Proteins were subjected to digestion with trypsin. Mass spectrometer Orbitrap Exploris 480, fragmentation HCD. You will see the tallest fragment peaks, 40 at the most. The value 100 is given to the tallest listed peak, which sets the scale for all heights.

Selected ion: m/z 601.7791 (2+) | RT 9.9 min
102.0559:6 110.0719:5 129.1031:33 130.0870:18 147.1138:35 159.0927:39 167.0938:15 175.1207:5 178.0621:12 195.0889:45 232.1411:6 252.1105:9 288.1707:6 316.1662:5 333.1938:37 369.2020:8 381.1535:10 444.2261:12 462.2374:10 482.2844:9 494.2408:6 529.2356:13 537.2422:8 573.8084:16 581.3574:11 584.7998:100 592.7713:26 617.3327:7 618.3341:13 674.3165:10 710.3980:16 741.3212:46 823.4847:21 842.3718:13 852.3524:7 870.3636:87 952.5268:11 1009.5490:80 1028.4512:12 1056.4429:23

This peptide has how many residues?
A total of 9 residues.

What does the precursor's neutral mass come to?
A neutral mass of 1201.544 Da follows from (m/z − 1.00728) × 2.

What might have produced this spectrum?
ERENPDEWK
Est. probability: 99%
Lower-ranked matches: n/a

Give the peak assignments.
102.0559 → a1
129.1031 → y1-H2O
130.0870 → y1-NH3
147.1138 → y1
159.0927 → imm W
316.1662 → y2-NH3
333.1938 → y2
444.2261 → y3-H2O
462.2374 → y3
529.2356 → b4
592.7713 → prec-H2O^2
674.3165 → y5
741.3212 → b6
842.3718 → a7
852.3524 → b7-H2O
870.3636 → b7
1028.4512 → a8
1056.4429 → b8
Likely also present: GHGELEVIHGR, charge 2, m/z 602.32; its peaks: y1 175.1207, b2 195.0889, y2 232.1411, b3 252.1105, y3 369.2020, b4 381.1535, y4 482.2844, b5 494.2408, y5 581.3574, y6 710.3980, y7 823.4847, y8 952.5268, y9 1009.5490